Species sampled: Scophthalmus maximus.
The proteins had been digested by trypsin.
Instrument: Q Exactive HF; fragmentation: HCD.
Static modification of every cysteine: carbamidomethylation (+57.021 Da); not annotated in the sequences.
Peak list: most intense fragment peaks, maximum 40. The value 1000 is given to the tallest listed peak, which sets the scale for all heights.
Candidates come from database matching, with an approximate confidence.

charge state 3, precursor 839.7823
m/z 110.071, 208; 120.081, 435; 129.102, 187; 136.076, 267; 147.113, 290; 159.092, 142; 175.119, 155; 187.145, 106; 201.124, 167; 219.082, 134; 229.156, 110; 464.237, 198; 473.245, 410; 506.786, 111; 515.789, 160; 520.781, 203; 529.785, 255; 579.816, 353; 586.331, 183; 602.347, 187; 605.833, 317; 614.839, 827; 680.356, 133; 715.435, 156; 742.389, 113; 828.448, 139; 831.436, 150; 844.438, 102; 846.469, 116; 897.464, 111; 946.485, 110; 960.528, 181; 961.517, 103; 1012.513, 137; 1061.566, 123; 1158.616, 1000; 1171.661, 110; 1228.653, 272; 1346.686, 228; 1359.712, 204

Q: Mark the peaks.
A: 147.113 y1 +K, 602.347 y6, 715.435 y7 +L, 846.469 y8 +M, 960.528 y9 +N, 1061.566 y10 +T, 1158.616 y11 +P, 579.816 y11^2, 1346.686 y13 +GM, 844.438 b7, 473.245 b8^2 +T, 529.785 b9^2 +L, 1171.661 b10 +L, 586.331 b10^2, 1228.653 b11 +G, 614.839 b11^2, 1359.712 b12 +M, 680.356 b12^2, 129.102 y1-H2O, 229.156 y2-NH3, 828.448 y8-H2O, 897.464 y17-NH3^2, 464.237 b8-H2O^2, 520.781 b9-H2O^2, 605.833 b11-H2O^2, 201.124 a2, 110.071 Imm-H

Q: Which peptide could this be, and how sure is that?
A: EVHDLLHTLLGMPTNMLGEVAVK (confidence 99%)

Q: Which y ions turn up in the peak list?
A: y1, y6, y7, y8, y9, y10, y11 and y13.